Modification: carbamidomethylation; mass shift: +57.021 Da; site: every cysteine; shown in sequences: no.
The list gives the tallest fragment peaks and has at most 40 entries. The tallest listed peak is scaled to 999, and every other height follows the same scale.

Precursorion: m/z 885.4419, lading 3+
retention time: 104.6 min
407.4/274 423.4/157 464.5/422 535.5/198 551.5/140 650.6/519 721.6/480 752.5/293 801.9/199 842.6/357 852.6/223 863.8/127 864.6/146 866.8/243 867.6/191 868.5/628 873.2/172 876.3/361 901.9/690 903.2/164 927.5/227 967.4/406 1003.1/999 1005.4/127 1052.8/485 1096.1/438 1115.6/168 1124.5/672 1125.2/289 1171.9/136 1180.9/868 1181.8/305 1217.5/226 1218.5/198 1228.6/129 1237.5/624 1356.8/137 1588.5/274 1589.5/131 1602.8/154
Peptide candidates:
* LALADAGDTVEDANFVEAMADAGILR(+6.02), probability 90%
Mods: a heavy SILAC label on R26 | Elemental formula: C107[13C]6H182N30O41S | Calculated monoisotopic mass: 2653.3001 Da | Precursor error: +1.4 ppm | Matched intensity: 69% | Organism: Mus musculus | Residues whose order the peaks leave open: L1-V10, E11-N14
Fragment matches:
y3 407.4
y4 464.5
y5 535.5
y6 650.6
y7 721.6
b15++ 752.5
b16++ 801.9
y8 852.6
y16++ 864.6
b17++ 866.8
b18++ 901.9
b10 927.5
b19++ 967.4
b20++ 1003.1
y10 1052.8
b22++ 1096.1
b23-H2O++ 1115.6
b23++ 1124.5
b24++ 1180.9
b25-H2O++ 1228.6
b25++ 1237.5
b14 1356.8
b16 1602.8

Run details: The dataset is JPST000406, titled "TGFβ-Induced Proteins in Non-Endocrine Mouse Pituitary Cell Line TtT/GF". Source species: Mus musculus. Sample details: strain: TtT/GF; material: cultured cells; silac mix: vehicle (light) and TGFβ (heavy); fraction: fraction 1. The proteins underwent trypsin digestion. Note that the instrument was LTQ Orbitrap. MS2 resolution: low (0.5 m/z tolerance).